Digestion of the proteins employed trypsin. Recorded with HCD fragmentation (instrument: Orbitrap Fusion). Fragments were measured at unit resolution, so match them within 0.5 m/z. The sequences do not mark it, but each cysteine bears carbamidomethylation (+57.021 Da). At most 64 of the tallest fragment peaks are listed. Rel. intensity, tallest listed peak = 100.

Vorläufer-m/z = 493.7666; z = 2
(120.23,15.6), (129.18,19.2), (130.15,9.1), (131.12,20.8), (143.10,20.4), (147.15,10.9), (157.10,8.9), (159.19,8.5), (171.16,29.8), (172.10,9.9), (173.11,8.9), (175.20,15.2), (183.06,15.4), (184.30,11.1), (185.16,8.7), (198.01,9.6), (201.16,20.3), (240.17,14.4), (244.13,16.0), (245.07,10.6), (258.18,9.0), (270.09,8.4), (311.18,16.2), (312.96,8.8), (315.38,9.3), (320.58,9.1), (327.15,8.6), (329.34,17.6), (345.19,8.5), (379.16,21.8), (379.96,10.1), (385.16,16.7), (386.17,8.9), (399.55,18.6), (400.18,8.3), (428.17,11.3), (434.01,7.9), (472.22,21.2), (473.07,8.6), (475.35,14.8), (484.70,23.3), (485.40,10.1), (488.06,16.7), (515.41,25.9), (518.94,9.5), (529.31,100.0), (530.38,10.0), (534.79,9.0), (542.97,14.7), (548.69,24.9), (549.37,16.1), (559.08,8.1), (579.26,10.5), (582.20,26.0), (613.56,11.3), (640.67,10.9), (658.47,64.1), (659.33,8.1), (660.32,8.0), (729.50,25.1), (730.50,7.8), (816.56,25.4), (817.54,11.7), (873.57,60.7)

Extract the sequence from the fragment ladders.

Precursor (2+) at m/z 493.7666: neutral mass 985.519 Da.

From a start of water plus a proton (19.018), the y ions read from the C-terminal end:
y1 175.20: +156.18 = R
y3 385.16: +209.96 = a gap, perhaps L/I + P
y4 472.22: +87.06 = S
y5 529.31: +57.09 = G
y6 658.47: +129.16 = E
y7 729.50: +71.03 = A
y8 816.56: +87.06 = S
y9 873.57: +57.01 = G
How far from the last y ion to MH+? 112.96 = L/I

Start at 1.007 (a proton) and follow the b series from the N-terminus:
b2 171.16: +170.15 = a gap, perhaps A + V, or G + L/I
b3 258.18: +87.02 = S
b4 329.34: +71.16 = A
b(n) 515.41: +186.07 = a gap, perhaps W, or A + D, or E + G, or S + V

Reading, N- to C-terminus: LGSAEGS(209.96 Da)R (unresolved stretches are given as masses). L stands for leucine or isoleucine, which have the same mass.

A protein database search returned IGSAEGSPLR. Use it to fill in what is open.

PL weighs 210.137, for the gap of 209.96.
Total: 985.519 Da calculated, 985.519 Da from the precursor.

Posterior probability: 0.99
Annotation: {"a2": 143.10, "b2": 171.16, "y1": 175.20, "b3-H2O": 240.17, "b3": 258.18, "b4-H2O": 311.18, "b4": 329.34, "y3": 385.16, "y4": 472.22, "y4 iso1": 473.07, "b6": 515.41, "y5": 529.31, "y5 iso1": 530.38, "y6": 658.47, "y6 iso1": 659.33, "y7": 729.50, "y7 iso1": 730.50, "y8": 816.56, "y8 iso1": 817.54, "y9": 873.57}